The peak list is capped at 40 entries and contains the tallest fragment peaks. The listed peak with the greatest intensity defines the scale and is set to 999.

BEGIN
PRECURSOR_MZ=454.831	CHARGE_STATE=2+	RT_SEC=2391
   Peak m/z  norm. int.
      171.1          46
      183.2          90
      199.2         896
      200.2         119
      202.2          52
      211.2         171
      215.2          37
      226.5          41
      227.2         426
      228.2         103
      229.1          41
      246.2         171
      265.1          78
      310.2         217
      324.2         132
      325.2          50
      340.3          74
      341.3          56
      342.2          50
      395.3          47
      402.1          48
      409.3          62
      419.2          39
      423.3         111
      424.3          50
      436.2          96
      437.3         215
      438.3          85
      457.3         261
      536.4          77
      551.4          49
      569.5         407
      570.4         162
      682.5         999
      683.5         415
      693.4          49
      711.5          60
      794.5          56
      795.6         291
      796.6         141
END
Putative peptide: LLILPIVK
Confidence: almost certain
Also possible: none
Chemical formula: C46H85N9O9
Monoisotopic mass: 907.6470 Da
Intensity explained: 61%
Cleavages seen: 4 of 7
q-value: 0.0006
Measured neutral mass: 907.647 Da
Order not fixed by the main ion series: L4-I6, V7-K8
Assignments: 199.2 a2 | 227.2 b2 | 246.2 y2 | 340.3 b3 | 551.4 y5-H2O | 569.5 y5 | 570.4 y5 iso1 | 682.5 y6 | 683.5 y6 iso1 | 795.6 y7 | 796.6 y7 iso1

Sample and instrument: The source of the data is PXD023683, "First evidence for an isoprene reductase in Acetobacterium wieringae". The sample: organism: enrichment culture (Acetobacterium wieringae and Comamonas sp.); material: cells; medium: H2/bicarbonate minimal medium; treatment: no isoprene; time: 10 days. Proteolysis: trypsin. Note that the data were acquired on Orbitrap Fusion Lumos with HCD fragmentation. Fragment masses are of low resolution, good to about 0.5 m/z.